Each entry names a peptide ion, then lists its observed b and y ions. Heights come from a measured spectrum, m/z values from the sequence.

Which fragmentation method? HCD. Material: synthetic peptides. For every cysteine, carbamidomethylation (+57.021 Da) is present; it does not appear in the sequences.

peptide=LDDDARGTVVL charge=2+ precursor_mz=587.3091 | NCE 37
<pre>
132.10 → 42 (y1)
229.12 → 25 (b2)
231.17 → 29 (y2)
344.15 → 3 (b3)
422.69 → 5 (b8++)
644.41 → 3 (y6)
686.31 → 6 (b6)
715.45 → 25 (y7)
743.33 → 3 (b7)
830.47 → 8 (y8)
844.38 → 63 (b8)
943.45 → 100 (b9)
945.50 → 34 (y9)
1042.52 → 23 (b10)
1060.53 → 27 (y10)
</pre>

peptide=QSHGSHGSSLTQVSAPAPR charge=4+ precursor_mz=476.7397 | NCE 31
<pre>
175.12 → 4 (y1)
216.10 → 1 (b2)
220.63 → 28 (y4++)
256.15 → 4 (y5++)
272.17 → 11 (y2)
343.21 → 9 (y3)
346.15 → 1 (b7++)
353.16 → 1 (b3)
360.50 → 1 (b11+++)
389.66 → 3 (b8++)
403.19 → 1 (b12+++)
410.18 → 2 (b4)
433.18 → 11 (b9++)
440.26 → 100 (y4)
489.72 → 10 (b10++)
511.30 → 22 (y5)
540.25 → 18 (b11++)
598.33 → 55 (y6)
604.28 → 14 (b12++)
634.27 → 2 (b6)
653.81 → 2 (b13++)
697.40 → 10 (y7)
865.35 → 1 (b9)
978.44 → 2 (b10)
1079.49 → 2 (b11)
</pre>

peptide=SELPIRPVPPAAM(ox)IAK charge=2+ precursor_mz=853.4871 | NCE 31
<pre>
147.11 → 62 (y1)
217.08 → 38 (b2)
218.15 → 66 (y2)
330.17 → 18 (b3)
331.23 → 24 (y3)
427.22 → 4 (b4)
446.77 → 4 (b8++)
478.27 → 9 (y4)
495.29 → 14 (b9++)
543.82 → 11 (b10++)
549.31 → 11 (y5)
579.34 → 26 (b11++)
614.86 → 45 (b12++)
688.37 → 25 (b13++)
696.40 → 19 (b6)
745.45 → 20 (y14++)
780.43 → 6 (b15++)
793.46 → 12 (b7)
814.45 → 22 (y8)
892.53 → 100 (b8)
989.58 → 6 (b9)
1010.57 → 5 (y10)
1157.67 → 25 (b11)
1228.70 → 32 (b12)
1375.74 → 16 (b13)
1488.82 → 4 (b14)
1559.86 → 6 (b15)
</pre>

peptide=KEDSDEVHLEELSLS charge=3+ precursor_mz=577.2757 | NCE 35
<pre>
106.05 → 94 (y1)
110.07 → 43 (Imm-H)
187.09 → 2 (b3++)
219.13 → 39 (y2)
258.14 → 10 (b2)
306.17 → 1 (y3)
373.17 → 8 (b3)
460.20 → 2 (b4)
470.70 → 47 (b8++)
527.25 → 20 (b9++)
575.23 → 5 (b5)
591.77 → 53 (b10++)
656.29 → 100 (b11++)
704.27 → 5 (b6)
712.83 → 22 (b12++)
756.35 → 15 (b13++)
803.34 → 14 (b7)
940.40 → 10 (b8)
1053.48 → 6 (b9)
1182.53 → 2 (b10)
</pre>

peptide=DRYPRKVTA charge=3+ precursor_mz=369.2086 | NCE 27
<pre>
191.10 → 44 (y2)
272.14 → 11 (b2)
336.21 → 3 (y6++)
344.68 → 16 (b5++)
408.73 → 88 (b6++)
417.75 → 11 (y7++)
435.20 → 13 (b3)
458.26 → 100 (b7++)
495.80 → 9 (y8++)
508.79 → 69 (b8++)
688.35 → 4 (b5)
</pre>

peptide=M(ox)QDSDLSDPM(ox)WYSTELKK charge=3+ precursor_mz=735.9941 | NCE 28
<pre>
147.11 → 9 (y1)
275.21 → 5 (y2)
276.10 → 18 (b2)
388.29 → 5 (y3)
391.13 → 8 (b3)
478.16 → 4 (b4)
517.33 → 1 (y4)
527.78 → 6 (y8++)
593.19 → 11 (b5)
601.30 → 4 (y9++)
649.83 → 100 (y10++)
705.41 → 18 (y6)
706.27 → 7 (b6)
750.86 → 7 (y12++)
793.30 → 2 (b7)
807.40 → 6 (y13++)
864.91 → 5 (y14++)
868.48 → 22 (y7)
965.94 → 24 (y16++)
1054.56 → 20 (y8)
1152.42 → 6 (b10)
1201.59 → 2 (y9)
1298.64 → 9 (y10)
</pre>

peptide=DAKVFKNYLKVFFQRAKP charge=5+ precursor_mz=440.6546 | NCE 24
<pre>
116.07 → 36 (y1)
187.07 → 5 (b2)
331.53 → 15 (y8+++)
373.72 → 14 (y6++)
374.23 → 7 (y9+++)
414.23 → 22 (b4)
436.26 → 8 (b11+++)
447.25 → 48 (y7++)
466.27 → 12 (y11+++)
483.76 → 7 (b8++)
496.79 → 26 (y8++)
504.29 → 100 (y12+++)
546.99 → 12 (y13+++)
560.83 → 15 (y9++)
596.01 → 15 (y14+++)
604.35 → 9 (b10++)
617.38 → 7 (y10++)
629.03 → 9 (y15+++)
698.91 → 5 (y11++)
746.43 → 7 (y6)
893.50 → 6 (y7)
893.51 → 6 (y14++)
</pre>

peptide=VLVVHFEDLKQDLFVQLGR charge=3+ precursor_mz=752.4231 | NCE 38
<pre>
175.12 → 22 (y1)
213.16 → 100 (b2)
232.14 → 15 (y2)
312.23 → 31 (b3)
345.22 → 19 (y3)
411.30 → 3 (b4)
473.28 → 32 (y4)
548.36 → 14 (b5)
572.35 → 48 (y5)
602.35 → 5 (y10++)
695.42 → 9 (b6)
716.40 → 3 (y12++)
719.42 → 71 (y6)
824.47 → 6 (b7)
832.50 → 66 (y7)
854.46 → 7 (y14++)
922.99 → 13 (y15++)
939.49 → 22 (b8)
947.53 → 67 (y8)
1052.58 → 8 (b9)
1075.59 → 71 (y9)
1203.68 → 17 (y10)
1316.77 → 11 (y11)
1431.80 → 8 (y12)
1560.84 → 11 (y13)
1707.91 → 9 (y14)
</pre>

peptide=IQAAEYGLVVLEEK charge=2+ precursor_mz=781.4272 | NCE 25
<pre>
147.11 → 3 (y1)
242.15 → 98 (b2)
276.16 → 8 (y2)
313.19 → 46 (b3)
384.22 → 16 (b4)
405.20 → 10 (y3)
513.27 → 12 (b5)
518.28 → 17 (y4)
525.30 → 1 (y9++)
589.82 → 1 (y10++)
617.35 → 18 (y5)
625.34 → 1 (y11++)
660.86 → 1 (y12++)
676.33 → 8 (b6)
716.42 → 10 (y6)
724.89 → 11 (y13++)
733.35 → 3 (b7)
829.50 → 7 (y7)
846.44 → 4 (b8)
886.52 → 43 (y8)
945.50 → 5 (b9)
1044.57 → 3 (b10)
1049.59 → 41 (y9)
1157.66 → 1 (b11)
1178.63 → 30 (y10)
1249.67 → 36 (y11)
1286.70 → 1 (b12)
1320.70 → 100 (y12)
1415.74 → 1 (b13)
1448.76 → 1 (y13)
</pre>

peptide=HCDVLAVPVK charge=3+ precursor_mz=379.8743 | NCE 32
<pre>
147.11 → 54 (y1)
172.12 → 5 (y3++)
246.18 → 17 (y2)
298.10 → 21 (b2)
343.23 → 100 (y3)
413.12 → 58 (b3)
442.30 → 11 (y4)
512.19 → 62 (b4)
513.34 → 21 (y5)
625.28 → 18 (b5)
626.42 → 4 (y6)
696.31 → 11 (b6)
795.38 → 1 (b7)
</pre>

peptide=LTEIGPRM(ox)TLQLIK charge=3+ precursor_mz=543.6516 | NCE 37
<pre>
147.11 → 95 (y1)
187.14 → 100 (y3++)
215.14 → 69 (b2)
260.20 → 68 (y2)
344.18 → 15 (b3)
373.28 → 27 (y3)
457.74 → 4 (b8++)
501.34 → 12 (y4)
508.27 → 6 (b9++)
558.33 → 11 (y9++)
586.84 → 35 (y10++)
614.42 → 12 (y5)
643.39 → 36 (y11++)
707.91 → 36 (y12++)
758.43 → 50 (y13++)
914.48 → 24 (b8)
1015.52 → 21 (b9)
1256.67 → 16 (b11)
</pre>

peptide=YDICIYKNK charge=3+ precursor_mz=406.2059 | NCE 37
<pre>
147.11 → 16 (y1)
261.16 → 100 (y2)
276.66 → 2 (y4++)
279.10 → 19 (b2)
333.20 → 1 (y5++)
389.25 → 44 (y3)
392.18 → 4 (b3)
413.22 → 12 (y6++)
469.76 → 1 (y7++)
552.31 → 57 (y4)
665.40 → 20 (y5)
825.43 → 25 (y6)
</pre>

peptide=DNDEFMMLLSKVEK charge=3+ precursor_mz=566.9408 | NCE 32
<pre>
147.11 → 32 (y1)
230.08 → 49 (b2)
276.16 → 18 (y2)
345.10 → 20 (b3)
352.22 → 12 (y6++)
375.22 → 21 (y3)
408.76 → 15 (y7++)
474.28 → 42 (y8++)
503.32 → 8 (y4)
539.80 → 61 (y9++)
590.35 → 68 (y5)
613.34 → 56 (y10++)
677.86 → 16 (y11++)
703.43 → 100 (y6)
735.37 → 23 (y12++)
816.52 → 82 (y7)
947.56 → 76 (y8)
1078.60 → 22 (y9)
</pre>

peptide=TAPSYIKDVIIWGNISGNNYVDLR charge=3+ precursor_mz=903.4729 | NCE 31
<pre>
173.09 → 9 (b2)
175.12 → 9 (y1)
288.20 → 43 (y2)
403.23 → 14 (y3)
488.26 → 4 (b9++)
502.30 → 7 (y4)
575.80 → 3 (y10++)
633.32 → 6 (b6)
665.36 → 7 (y5)
694.38 → 8 (b12++)
722.90 → 3 (b13++)
754.37 → 4 (y13++)
779.40 → 9 (y6)
836.46 → 7 (b15++)
876.45 → 5 (b8)
893.45 → 8 (y7)
950.47 → 39 (y8)
975.51 → 13 (b9)
1037.50 → 100 (y9)
1088.60 → 18 (b10)
1150.59 → 12 (y10)
1201.68 → 18 (b11)
1264.63 → 15 (y11)
1321.65 → 23 (y12)
1507.73 → 8 (y13)
</pre>